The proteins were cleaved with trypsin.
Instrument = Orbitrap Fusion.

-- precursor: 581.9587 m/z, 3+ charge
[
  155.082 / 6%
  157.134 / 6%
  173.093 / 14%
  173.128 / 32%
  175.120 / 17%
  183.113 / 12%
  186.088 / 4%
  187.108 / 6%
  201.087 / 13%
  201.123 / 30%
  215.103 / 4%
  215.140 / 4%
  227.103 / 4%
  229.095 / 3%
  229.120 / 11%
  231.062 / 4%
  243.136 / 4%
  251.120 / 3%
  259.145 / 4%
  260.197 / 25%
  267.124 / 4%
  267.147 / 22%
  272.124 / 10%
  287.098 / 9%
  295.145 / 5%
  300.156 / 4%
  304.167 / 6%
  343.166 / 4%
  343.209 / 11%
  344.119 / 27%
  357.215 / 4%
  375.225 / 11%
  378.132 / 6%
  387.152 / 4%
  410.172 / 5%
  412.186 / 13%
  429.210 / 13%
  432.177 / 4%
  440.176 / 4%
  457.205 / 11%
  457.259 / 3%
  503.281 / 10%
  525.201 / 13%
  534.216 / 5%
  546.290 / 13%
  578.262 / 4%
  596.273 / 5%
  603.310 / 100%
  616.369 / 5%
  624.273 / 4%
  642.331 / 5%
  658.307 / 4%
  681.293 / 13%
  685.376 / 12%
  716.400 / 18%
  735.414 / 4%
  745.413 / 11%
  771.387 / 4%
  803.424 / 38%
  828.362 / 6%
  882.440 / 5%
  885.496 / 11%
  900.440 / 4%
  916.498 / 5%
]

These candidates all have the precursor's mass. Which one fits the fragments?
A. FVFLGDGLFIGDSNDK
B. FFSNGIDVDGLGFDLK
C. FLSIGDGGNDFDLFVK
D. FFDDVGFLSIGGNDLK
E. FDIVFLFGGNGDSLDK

FFDDVGFLSIGGNDLK, option D. Looking at matched b and y ions, we get 0 for A, 3 for B, 0 for C, 13 for D and 2 for E.

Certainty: almost certain
Assignments: 173.128 -> int(LS-CO) | 183.113 -> int(LS-H2O) | 187.108 -> int(DV-CO) | 201.123 -> int(LS) | 215.103 -> int(DV) | 229.095 -> int(GGN) | 229.120 -> int(DL) | 231.062 -> int(DD) | 260.197 -> y2 | 267.147 -> a2 | 272.124 -> int(DVG) | 287.098 -> int(GND) | 295.145 -> b2 | 304.167 -> int(VGF) | 344.119 -> int(GGND) | 357.215 -> y3-H2O | 375.225 -> y3 | 378.132 -> int(FDD) | 387.152 -> int(DDVG) | 410.172 -> b3 | 525.201 -> b4 | 546.290 -> y5 | 596.273 -> a5 | 603.310 -> y6 | 624.273 -> b5 | 681.293 -> b6 | 716.400 -> y7 | 803.424 -> y8 | 828.362 -> b7 | 916.498 -> y9